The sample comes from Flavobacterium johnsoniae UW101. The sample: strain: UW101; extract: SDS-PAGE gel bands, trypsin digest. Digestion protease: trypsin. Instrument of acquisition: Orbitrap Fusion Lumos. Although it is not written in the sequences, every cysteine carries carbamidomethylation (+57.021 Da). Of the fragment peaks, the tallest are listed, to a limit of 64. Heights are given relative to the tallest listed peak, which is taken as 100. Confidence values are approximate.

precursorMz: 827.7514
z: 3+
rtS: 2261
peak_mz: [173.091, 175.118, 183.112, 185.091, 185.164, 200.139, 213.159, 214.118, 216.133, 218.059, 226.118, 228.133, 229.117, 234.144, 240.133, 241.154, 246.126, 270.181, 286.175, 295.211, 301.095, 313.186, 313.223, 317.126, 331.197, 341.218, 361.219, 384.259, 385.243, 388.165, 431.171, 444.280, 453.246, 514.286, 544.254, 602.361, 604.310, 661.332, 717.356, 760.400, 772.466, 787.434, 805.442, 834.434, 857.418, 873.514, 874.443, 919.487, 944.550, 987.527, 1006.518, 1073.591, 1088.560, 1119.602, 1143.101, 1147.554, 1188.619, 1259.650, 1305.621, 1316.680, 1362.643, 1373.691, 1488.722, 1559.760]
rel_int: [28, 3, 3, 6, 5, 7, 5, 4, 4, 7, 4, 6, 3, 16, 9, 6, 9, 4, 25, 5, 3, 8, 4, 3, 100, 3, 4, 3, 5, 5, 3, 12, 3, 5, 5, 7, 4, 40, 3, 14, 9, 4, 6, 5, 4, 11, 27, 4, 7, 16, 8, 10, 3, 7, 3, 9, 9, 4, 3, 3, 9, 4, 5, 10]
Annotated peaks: 173.091 -> b2, 185.091 -> internal-PS, 185.164 -> internal-IV-CO, 200.139 -> internal-LN-CO, 213.159 -> internal-IV, 214.118 -> internal-NV, 216.133 -> y2-H2O, 218.059 -> internal-GC, 228.133 -> internal-LN, 229.117 -> internal-VE, 234.144 -> y2, 286.175 -> b3, 313.186 -> y3-H2O, 317.126 -> internal-VGC, 331.197 -> y3, 385.243 -> b4, 388.165 -> internal-CLN, 431.171 -> internal-NVGC, 444.280 -> y4, 514.286 -> b5, 604.310 -> y5, 661.332 -> y6, 760.400 -> y7, 787.434 -> b7-H2O, 805.442 -> b7, 857.418 -> y8-NH3, 874.443 -> y8, 919.487 -> b8, 987.527 -> y9, 1006.518 -> b9, 1119.602 -> b10, 1147.554 -> y10, 1305.621 -> y12, 1316.680 -> b13-H2O, 1362.643 -> y13
Possible sequences:
1) TAIVEKYNSLGGTCLNVGCIPSK [high]
Modified residues: only the fixed ones
Molecular formula: C106H177N29O35S2
Precursor mass error: -3.2 ppm
Matched intensity: 73%
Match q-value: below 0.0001
From protein: Dihydrolipoyl dehydrogenase (Fjoh_2133, A5FI10)
Residues: 29-51
Precursor neutral mass: 2480.232 Da